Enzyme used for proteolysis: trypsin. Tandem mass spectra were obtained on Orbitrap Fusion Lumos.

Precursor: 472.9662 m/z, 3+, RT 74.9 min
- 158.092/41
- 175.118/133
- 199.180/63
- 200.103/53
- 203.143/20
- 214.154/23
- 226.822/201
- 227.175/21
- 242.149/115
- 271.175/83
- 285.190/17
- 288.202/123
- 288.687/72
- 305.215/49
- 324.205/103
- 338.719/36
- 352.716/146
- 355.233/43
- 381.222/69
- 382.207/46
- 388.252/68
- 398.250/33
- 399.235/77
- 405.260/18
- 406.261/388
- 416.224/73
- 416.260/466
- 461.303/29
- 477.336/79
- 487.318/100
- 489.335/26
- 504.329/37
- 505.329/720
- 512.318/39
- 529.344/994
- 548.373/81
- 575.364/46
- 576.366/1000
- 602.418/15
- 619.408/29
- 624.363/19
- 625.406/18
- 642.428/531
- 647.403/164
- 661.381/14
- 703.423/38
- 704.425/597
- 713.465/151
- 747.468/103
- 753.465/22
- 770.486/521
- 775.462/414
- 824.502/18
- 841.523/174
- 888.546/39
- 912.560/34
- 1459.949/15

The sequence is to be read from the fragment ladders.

The precursor at m/z 472.9662, charge 3+, has a neutral mass of 1415.877 Da.

Take water plus a proton (19.018) as the start and read the y series from the C-terminus:
y1 175.118: +156.100 = R
y2 288.202: +113.084 = L/I
y3 416.260: +128.058 = Q
y4 529.344: +113.084 = L/I
y5 642.428: +113.084 = L/I
y6 713.465: +71.037 = A
y7 770.486: +57.021 = G
y8 841.523: +71.037 = A
y9 912.560: +71.037 = A
How far from the last y ion to MH+? 504.32 = a gap that could be L/I + S, or T + V, after taking off the terminal +304.21

Reading from the N-terminal end, the b series starts at a proton (1.007):
b1 406.261: +405.254 = T with the terminal +304.21
b2 505.329: +99.068 = V
b3 576.366: +71.037 = A
b4 647.403: +71.037 = A
b5 704.425: +57.022 = G
b6 775.462: +71.037 = A
b7 888.546: +113.084 = L/I

Spectrum assigned to (+304.21)-TVAAGALLQLR (calc. 1415.878 Da). These steps cannot tell L from I.

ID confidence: 0.99
Marked peaks: y1 +R = 175.118, y2 +L = 288.202, y3 +Q = 416.260, y4 +L = 529.344, y5 +L = 642.428, y6 +A = 713.465, y7 +G = 770.486, y8 +A = 841.523, y9 +A = 912.560, b1 +(+304.21)-T = 406.261, b2 +V = 505.329, b3 +A = 576.366, b4 +A = 647.403, b5 +G = 704.425, b6 +A = 775.462, b7 +L = 888.546, y1-NH3 = 158.092, y2-NH3 = 271.175, y3-H2O = 398.250, y3-NH3 = 399.235, y4-NH3 = 512.318, y5-NH3 = 625.406, y7-NH3 = 753.465, y8-NH3 = 824.502, b2-H2O = 487.318, a2 = 477.336, a3 = 548.373, a4 = 619.408, a6 = 747.468, int(LL-CO) = 199.180, int(AAG) = 200.103, int(LQ-CO) = 214.154, int(LL) = 227.175, int(LQ) = 242.149, int(LLQ) = 355.233, whole tag = 305.215